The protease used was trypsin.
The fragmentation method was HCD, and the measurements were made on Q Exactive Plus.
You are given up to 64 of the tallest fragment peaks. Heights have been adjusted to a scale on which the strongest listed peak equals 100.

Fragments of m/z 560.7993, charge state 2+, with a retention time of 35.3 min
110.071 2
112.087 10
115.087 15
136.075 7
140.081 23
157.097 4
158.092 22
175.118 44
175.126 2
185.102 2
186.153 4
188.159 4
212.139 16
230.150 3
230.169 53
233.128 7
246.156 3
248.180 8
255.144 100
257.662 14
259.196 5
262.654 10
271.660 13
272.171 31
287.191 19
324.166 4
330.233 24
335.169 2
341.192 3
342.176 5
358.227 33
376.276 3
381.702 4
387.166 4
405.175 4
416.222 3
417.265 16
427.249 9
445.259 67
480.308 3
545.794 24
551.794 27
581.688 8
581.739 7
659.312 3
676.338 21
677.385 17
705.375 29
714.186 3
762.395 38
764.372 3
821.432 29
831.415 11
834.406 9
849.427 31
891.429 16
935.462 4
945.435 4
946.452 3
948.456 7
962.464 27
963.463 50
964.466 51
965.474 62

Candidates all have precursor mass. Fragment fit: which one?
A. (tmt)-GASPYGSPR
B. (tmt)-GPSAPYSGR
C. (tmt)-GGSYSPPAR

A fits best. b and y ions matched in the spectrum: 11 for A, 3 for B and 4 for C.

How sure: confident
Fragment matches: 112.09 [imm. R-NH3]; 136.08 [imm. Y]; 158.09 [y1-NH3]; 175.12 [y1]; 230.17 [tag ion]; 255.14 [y2-NH3]; 259.20 [a1]; 272.17 [y2]; 287.19 [b1]; 330.23 [a2]; 341.19 [y3-H2O]; 342.18 [y3-NH3]; 358.23 [b2]; 405.18 [SPYG internal]; 416.22 [y4]; 417.27 [a3]; 427.25 [b3-H2O]; 445.26 [b3]; 551.79 [parent-H2O(2+)]; 659.31 [y6-NH3]; 676.34 [y6]; 705.38 [b5]; 762.40 [b6]; 821.43 [a7]; 831.42 [b7-H2O]; 834.41 [y8]; 849.43 [b7]